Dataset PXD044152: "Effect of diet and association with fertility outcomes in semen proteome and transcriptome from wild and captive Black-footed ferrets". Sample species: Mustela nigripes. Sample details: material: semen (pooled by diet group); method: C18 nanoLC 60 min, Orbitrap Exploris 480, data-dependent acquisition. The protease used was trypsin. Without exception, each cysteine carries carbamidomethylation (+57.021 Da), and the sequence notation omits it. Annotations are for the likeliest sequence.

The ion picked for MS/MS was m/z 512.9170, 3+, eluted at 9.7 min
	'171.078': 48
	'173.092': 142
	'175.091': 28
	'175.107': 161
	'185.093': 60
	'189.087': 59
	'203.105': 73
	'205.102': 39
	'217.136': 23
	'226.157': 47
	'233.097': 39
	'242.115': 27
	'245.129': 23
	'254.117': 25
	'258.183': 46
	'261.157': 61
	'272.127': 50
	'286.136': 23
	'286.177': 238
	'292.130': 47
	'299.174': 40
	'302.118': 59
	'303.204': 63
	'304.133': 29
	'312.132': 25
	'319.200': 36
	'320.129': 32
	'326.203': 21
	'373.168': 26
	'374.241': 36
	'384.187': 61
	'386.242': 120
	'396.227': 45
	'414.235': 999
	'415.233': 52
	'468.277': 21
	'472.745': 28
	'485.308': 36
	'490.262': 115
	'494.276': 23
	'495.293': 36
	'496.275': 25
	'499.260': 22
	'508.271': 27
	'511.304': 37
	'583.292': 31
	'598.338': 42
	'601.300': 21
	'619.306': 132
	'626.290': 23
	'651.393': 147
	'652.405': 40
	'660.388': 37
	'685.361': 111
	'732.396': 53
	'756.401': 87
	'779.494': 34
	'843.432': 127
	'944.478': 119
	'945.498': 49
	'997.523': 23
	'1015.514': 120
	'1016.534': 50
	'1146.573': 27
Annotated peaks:
y2 +NK: 261.157
y3 +L: 374.241
y4 +H: 511.304
y5 +S: 598.338
y6 +S: 685.361
y7 +A: 756.401
y8 +S: 843.432
y9 +T: 944.478
y9^2: 472.745
y10 +A: 1015.514
y10^2: 508.271
y11 +M: 1146.573
b2 +TT: 203.105
y4-17: 494.276
y10-18: 997.523
y10-18^2: 499.260
b2-18: 185.093
b3-18: 272.127
b4-18: 373.168
a2: 175.107
int STM-18: 302.118
int TMA: 304.133
int SSH: 312.132
int STM: 320.129
Putative peptide: TTSTMATSASSHLNK (high)
Formula: C61H105N19O25S; Calculated mass: 1535.7250 Da; Precursor mass error: +2.7 ppm; Explained intensity: 31%; Cleavages seen: 11 of 14; Precursor neutral mass: 1535.729 Da